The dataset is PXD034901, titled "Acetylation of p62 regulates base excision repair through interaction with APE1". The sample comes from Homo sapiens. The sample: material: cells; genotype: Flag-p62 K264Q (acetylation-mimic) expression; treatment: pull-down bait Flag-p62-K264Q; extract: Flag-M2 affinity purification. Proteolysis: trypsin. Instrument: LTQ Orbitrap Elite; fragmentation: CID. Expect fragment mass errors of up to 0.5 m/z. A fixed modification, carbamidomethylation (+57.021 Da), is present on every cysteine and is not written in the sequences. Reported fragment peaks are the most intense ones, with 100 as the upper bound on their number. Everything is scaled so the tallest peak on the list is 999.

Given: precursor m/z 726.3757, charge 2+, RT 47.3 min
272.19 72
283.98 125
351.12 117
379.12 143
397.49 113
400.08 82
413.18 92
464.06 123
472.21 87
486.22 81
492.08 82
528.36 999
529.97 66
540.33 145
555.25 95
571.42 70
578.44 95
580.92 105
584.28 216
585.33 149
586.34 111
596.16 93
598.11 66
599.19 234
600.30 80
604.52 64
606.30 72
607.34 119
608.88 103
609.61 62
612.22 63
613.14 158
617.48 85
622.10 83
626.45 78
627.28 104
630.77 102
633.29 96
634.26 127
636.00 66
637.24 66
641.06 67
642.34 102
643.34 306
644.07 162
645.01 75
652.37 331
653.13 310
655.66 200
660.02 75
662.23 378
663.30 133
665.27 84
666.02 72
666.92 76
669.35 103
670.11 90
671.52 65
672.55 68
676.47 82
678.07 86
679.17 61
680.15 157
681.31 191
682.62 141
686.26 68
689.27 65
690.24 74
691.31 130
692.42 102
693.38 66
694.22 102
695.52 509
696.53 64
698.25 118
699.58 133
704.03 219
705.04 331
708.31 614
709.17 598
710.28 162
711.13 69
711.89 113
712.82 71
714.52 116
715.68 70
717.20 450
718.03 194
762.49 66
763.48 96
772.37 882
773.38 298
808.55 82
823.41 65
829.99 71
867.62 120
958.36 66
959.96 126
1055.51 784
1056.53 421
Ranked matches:
#1 [+27.9949]-TGPLPWPAGFQPR - uncertain
#2 T[+27.9949]GPLPWPAGFQPR - outside chance
Too few site-determining ions to place the modification firmly.
Neutral mass: 1450.737 Da
Ion assignments, assuming the first: 272.19 -> y2+ +PR | 400.08 -> y3+ +Q | 772.37 -> y7+ | 958.36 -> y8+ +W | 1055.51 -> y9+ +P | 528.36 -> y9++ | 283.98 -> b3+ +[+27.9949]-TGP | 680.15 -> b6+ +LPW | 379.12 -> b4-H2O+ | 662.23 -> y12++ or b6-H2O+ | 717.20 -> precursor-H2O++ | 773.38 -> y7+ isotope | 1056.53 -> y9+ isotope